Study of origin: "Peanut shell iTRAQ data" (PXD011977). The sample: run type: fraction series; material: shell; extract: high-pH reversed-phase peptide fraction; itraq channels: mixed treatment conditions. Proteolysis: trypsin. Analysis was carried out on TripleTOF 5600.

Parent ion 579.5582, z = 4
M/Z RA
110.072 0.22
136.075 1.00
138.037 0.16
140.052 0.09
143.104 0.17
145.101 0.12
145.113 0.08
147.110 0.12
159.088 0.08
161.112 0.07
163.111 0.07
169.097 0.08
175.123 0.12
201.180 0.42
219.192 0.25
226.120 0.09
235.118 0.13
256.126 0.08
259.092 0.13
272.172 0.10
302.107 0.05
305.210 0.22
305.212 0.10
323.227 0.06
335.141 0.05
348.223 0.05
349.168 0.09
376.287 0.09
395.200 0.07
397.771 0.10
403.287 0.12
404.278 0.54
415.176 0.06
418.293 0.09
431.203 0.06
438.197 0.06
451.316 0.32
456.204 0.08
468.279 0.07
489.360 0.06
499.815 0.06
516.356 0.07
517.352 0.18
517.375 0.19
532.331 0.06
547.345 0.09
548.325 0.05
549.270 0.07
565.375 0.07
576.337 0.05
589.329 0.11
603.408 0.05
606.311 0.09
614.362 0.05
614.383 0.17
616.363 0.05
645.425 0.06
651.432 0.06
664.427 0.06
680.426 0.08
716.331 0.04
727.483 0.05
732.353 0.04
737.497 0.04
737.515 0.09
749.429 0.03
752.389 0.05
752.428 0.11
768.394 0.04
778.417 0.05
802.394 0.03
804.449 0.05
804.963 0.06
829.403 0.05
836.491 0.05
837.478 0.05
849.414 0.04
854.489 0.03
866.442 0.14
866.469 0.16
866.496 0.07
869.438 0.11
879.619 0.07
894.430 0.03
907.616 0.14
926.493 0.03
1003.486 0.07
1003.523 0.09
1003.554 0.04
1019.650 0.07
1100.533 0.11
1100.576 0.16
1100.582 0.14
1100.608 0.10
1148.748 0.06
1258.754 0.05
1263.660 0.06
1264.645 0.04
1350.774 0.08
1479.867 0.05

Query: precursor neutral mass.
2314.204 Da; that is (m/z − 1.00728) times 4.

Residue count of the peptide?
17 residues long.

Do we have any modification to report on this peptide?
Modified: yes (an iTRAQ 8-plex tag on the N-terminus).

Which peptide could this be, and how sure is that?
(itraq8)-VLYSSVVYPHNYGFIPR (confident)

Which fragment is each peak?
y2 = 272.17; y4 = 532.33; y7 = 866.44; y8 = 1003.52; y9 = 1100.58; b1 = 404.28; b3 = 680.43; b5 = 854.49; y7-NH3 = 849.41; b5-H2O = 836.49; a1 = 376.29; Imm-H = 110.07; Imm-Y = 136.08; intact tag = 305.21

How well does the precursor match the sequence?
Against the calculated m/z of 579.5677, the error is -16.4 ppm.

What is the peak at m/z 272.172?
The peak at m/z 272.172 belongs to y2, i.e. the last 2 residues (PR), charge 1+.

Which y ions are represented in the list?
y2, y4, y7, y8 and y9.

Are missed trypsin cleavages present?
There are none.